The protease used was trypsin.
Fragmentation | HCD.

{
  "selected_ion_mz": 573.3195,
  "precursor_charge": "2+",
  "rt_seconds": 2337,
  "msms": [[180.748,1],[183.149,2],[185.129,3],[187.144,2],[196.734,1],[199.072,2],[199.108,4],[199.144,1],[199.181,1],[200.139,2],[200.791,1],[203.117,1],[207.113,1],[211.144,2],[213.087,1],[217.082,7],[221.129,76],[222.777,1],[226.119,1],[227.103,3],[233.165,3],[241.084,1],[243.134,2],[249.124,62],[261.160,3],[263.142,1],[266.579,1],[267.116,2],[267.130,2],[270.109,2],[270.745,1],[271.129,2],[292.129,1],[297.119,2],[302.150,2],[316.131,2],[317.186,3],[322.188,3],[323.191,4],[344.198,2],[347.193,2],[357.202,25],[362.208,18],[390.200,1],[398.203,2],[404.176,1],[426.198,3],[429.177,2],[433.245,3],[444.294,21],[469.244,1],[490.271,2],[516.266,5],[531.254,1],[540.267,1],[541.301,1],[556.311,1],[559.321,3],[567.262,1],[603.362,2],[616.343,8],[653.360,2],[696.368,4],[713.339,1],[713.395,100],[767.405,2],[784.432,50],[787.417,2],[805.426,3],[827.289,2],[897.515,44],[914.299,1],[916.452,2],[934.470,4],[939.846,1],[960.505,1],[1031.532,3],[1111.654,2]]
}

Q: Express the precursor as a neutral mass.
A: Neutral mass = 2 × (m/z − 1.00728) = 1144.624 Da.

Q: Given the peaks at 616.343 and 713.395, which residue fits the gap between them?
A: The separation is 97.052, consistent with proline (P) at residue mass 97.053.

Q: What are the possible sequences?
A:
#1 TFIAPGDGVIR 99%

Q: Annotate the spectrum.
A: [(444.294, "y4+"), (559.321, "y5+"), (616.343, "y6+"), (713.395, "y7+"), (357.202, "y7++"), (784.432, "y8+"), (897.515, "y9+"), (249.124, "b2+"), (362.208, "b3+"), (433.245, "b4+"), (696.368, "y7-NH3+"), (767.405, "y8-NH3+"), (344.198, "b3-H2O+"), (221.129, "a2+"), (185.129, "int IA"), (226.119, "int APG"), (233.165, "int FI-CO"), (261.160, "int FI"), (270.109, "int PGD"), (426.198, "int PGDGV")]